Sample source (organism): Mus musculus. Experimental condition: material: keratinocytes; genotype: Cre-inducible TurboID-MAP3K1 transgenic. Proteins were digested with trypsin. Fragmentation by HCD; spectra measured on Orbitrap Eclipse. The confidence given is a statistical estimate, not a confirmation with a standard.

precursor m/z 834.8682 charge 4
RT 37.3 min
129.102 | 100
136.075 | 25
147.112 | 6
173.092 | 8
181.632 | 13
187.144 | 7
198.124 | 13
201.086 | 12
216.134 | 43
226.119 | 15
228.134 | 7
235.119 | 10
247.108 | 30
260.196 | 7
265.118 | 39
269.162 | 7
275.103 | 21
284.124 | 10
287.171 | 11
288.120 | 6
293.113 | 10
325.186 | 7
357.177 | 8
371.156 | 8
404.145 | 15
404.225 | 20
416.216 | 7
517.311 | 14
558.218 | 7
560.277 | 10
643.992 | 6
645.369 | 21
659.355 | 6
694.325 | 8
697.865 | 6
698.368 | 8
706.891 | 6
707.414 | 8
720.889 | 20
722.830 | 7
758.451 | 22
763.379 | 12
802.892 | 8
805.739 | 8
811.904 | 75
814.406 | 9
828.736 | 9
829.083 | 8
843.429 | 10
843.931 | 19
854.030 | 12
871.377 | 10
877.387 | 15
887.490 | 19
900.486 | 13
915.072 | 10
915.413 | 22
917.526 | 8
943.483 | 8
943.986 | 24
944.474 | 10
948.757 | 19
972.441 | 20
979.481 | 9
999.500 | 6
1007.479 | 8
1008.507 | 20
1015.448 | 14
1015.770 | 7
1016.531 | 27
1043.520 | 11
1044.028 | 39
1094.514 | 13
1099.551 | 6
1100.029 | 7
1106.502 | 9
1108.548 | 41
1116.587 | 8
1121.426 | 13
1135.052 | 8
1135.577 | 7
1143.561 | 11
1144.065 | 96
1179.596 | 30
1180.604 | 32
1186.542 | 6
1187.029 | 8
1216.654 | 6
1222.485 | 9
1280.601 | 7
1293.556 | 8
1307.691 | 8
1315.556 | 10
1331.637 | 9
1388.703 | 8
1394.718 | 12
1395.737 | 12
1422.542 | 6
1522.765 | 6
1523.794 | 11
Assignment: EYEATLEEC(cam)C(cam)AKDDPHAC(cam)YSTVFD(cam)KLK
Conf.: 50%
Close rivals: EYEATLEEC(cam)C(cam)AKDDPHAC(cam)YSTVFDK(cam)LK (20%); other (30%)
Same sequence; the site is what is uncertain.
Measured neutral mass: 3335.444 Da
Assignments for the leading candidate: y1-H2O = 129.10, imm Y = 136.08, y1 = 147.11, y2 = 260.20, a2 = 265.12, b2-H2O = 275.10, b2 = 293.11, b3-H2O = 404.15, y5 = 707.41, y12++ = 763.38, y13-H2O++ = 802.89, y13++ = 811.90, y21+++ = 877.39, y22+++ = 915.07, y22+++ 13C = 915.41, y23+++ = 948.76, y24+++ = 972.44, y25+++ = 1015.45, y18++ = 1106.50, y19++ = 1186.54, y21++ = 1315.56, y11 = 1388.70